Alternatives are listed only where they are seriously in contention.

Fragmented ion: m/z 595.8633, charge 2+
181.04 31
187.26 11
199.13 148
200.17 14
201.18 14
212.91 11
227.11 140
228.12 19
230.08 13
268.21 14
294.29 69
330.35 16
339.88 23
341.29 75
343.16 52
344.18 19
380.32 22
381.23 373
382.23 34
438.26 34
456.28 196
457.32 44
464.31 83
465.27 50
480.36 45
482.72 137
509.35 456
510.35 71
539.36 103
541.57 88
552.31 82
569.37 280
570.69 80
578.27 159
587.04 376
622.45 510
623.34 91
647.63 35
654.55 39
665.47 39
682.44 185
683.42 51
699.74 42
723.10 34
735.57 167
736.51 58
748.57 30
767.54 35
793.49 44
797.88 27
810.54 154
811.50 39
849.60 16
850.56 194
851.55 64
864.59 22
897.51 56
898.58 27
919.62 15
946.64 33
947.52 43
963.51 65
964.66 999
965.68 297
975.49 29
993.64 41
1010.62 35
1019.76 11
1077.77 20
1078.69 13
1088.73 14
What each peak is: {"y1 +R(+6)": 181.04, "y2 +L": 294.29, "y3 +S": 381.23, "y4 +Q": 509.35, "y5 +L": 622.45, "y6 +L": 735.57, "y7 +D": 850.56, "y8 +N": 964.66, "y8(2+)": 482.72, "y9(2+) +I": 539.36, "b2 +II": 227.11, "b3 +N": 341.29, "b4 +D": 456.28, "b5 +L": 569.37, "b6 +L": 682.44, "b7 +Q": 810.54, "b8 +S": 897.51, "b9 +L": 1010.62, "y8-H2O": 946.64, "y8-NH3": 947.52, "b4-H2O": 438.26, "b5-NH3": 552.31, "b6-NH3": 665.47, "b7-NH3": 793.49, "b9-NH3": 993.64, "a2": 199.13, "a6": 654.55, "precursor-H2O(2+)": 587.04, "y3 isotope": 382.23, "b4 isotope": 457.32, "y4 isotope": 510.35, "y5 isotope": 623.34, "b6 isotope": 683.42, "y6 isotope": 736.51, "b7 isotope": 811.50, "y7 isotope": 851.55, "b8 isotope": 898.58, "y8 isotope": 965.68}
Sequences that fit:
1) IINDLLQSLR(+6) | very high
Formula: C46[13C]6H93N15O16
Calculated mass: 1189.7126 Da
Precursor mass error: -0.5 ppm
Share of listed intensity explained: 84%
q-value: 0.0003
Protein: Far upstream element-binding protein 2 (KHSRP, Q92945)
Protein positions: 385-394
Measured neutral mass: 1189.712 Da
Order taken from the database: none

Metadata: Derived from Homo sapiens. Conditions of this sample: strain: Flp-In T-REx 293; material: cells; time: 3 h induction. Protease: trypsin. The instrument used was LTQ Orbitrap Elite. Expect fragment mass errors of up to 0.5 m/z.